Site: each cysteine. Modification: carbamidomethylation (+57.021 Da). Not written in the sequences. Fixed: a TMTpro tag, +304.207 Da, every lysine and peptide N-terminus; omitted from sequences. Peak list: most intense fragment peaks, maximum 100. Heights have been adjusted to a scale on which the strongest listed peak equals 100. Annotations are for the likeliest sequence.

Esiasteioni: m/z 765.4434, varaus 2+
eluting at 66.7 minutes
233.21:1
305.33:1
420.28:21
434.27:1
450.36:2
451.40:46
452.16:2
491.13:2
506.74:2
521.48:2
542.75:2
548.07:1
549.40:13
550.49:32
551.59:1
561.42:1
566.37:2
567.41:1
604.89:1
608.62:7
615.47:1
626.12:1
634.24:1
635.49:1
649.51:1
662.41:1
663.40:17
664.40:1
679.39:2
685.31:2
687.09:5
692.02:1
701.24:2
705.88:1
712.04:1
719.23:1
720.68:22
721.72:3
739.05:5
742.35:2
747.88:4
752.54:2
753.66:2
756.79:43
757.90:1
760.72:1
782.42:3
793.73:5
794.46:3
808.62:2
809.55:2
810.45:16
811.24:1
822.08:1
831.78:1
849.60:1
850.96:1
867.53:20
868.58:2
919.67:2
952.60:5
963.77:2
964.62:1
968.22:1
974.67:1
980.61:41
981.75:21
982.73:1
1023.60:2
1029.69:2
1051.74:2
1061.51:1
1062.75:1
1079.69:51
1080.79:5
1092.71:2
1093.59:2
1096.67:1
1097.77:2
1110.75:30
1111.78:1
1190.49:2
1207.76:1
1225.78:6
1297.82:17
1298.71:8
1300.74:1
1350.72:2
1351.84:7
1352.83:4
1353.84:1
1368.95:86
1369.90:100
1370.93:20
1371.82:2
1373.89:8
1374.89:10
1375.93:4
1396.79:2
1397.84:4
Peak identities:
mz,ion
451.40,y1
550.49,y2
720.68,y4
981.75,y6
1110.75,y7
420.28,b1
549.40,b2
663.40,b3
810.45,b4
867.53,b5
980.61,b6
1079.69,b7
782.42,a4
952.60,a6
1051.74,a7
756.79,p-H2O 2+
551.59,y2 iso1
664.40,b3 iso1
721.72,y4 iso1
868.58,b5 iso1
982.73,y6 iso1
1080.79,b7 iso1
1111.78,y7 iso1
Candidate sequences:
#1 DENFGIVK - confident
Formula: C57[13C]14H114N12[15N]4O20
Error: -1.6 ppm
Share of listed intensity explained: 50%
Cleavages seen: 7 of 7
Taxon: Streptomyces venezuelae
Stretches of unproven order: none

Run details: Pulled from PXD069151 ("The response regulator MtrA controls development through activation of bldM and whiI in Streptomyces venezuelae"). The sample was obtained from Streptomyces venezuelae. The study asks how the response regulator MtrA controls development in Streptomyces venezuelae, whose deletion mutant is bald on R2YE but sporulates on MYM agar. Wild-type and mtrA deletion strains were grown on MYM or R2YE (without glucose) agar and compared by TMT-multiplexed proteomics. Conditions of this sample: strain: NRRL B-65442; material: mycelium from agar colonies; time: 5 days; mixed channels: wild type and mtrA deletion, each on MYM agar and R2YE agar; genome: NZ_CP018074.1. The enzyme used for digestion was trypsin. Spectra were acquired by CID fragmentation; the instrument was Orbitrap Eclipse. Fragment masses are of low resolution, good to about 0.5 m/z.